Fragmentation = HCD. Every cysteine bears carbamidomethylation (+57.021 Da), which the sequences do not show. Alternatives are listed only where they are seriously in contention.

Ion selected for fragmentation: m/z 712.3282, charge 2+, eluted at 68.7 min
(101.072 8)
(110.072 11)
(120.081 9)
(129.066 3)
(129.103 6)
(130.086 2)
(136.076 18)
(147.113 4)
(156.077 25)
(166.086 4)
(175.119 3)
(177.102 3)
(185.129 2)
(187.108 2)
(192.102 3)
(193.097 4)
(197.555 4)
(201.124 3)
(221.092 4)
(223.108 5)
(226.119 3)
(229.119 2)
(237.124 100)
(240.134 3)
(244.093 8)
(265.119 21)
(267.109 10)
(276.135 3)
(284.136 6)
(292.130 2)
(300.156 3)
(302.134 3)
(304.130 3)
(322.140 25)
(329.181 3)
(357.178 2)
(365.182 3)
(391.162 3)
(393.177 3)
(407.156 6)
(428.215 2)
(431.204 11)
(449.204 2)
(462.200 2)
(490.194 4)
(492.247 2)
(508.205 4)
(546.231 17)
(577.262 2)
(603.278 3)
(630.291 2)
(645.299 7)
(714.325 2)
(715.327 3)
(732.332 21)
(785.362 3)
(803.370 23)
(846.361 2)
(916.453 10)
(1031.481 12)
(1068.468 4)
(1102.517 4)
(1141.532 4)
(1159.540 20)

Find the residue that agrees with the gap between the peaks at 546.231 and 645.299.
Spacing 99.068 -> valine (V), residue mass 99.068.

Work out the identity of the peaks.
y1 (156.077) | y2 (284.136) | y3 (431.204) | y4 (546.231) | y5 (645.299) | y6 (732.332) | y7 (803.370) | y8 (916.453) | y9 (1031.481) | y10 (1102.517) | y11 (1159.540) | b2 (265.119) | b3 (322.140) | b4 (393.177) | b5 (508.205) | y2-17 (267.109) | y6-18 (714.325) | y7-18 (785.362) | y11-18 (1141.532) | b3-18 (304.130) | b5-18 (490.194) | b6-18 (603.278) | a2 (237.124) | a4 (365.182) | internal GA (129.066) | internal LA (185.129) | internal SV (187.108) | internal YG-28 (193.097) | internal DL-28 (201.124) | internal YG (221.092) | internal DL (229.119) | internal GAD (244.093) | internal FQ (276.135) | internal YGA (292.130) | internal ADL (300.156) | internal SVD (302.134) | internal GADL (357.178) | internal DFQ (391.162) | internal YGAD (407.156) | internal SVDF (449.204) | imm. Q (101.072) | imm. H (110.072) | imm. F (120.081) | imm. Y (136.076)

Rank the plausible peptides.
TYGADLASVDFQH, probability 99%

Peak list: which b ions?
b2, b3, b4 and b5.

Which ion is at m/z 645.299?
m/z 645.299 is labelled y5, which refers to the last 5 residues (VDFQH), charge 1+.

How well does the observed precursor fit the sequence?
The calculated m/z equals 712.3281; accordingly, the error equals +0.2 ppm.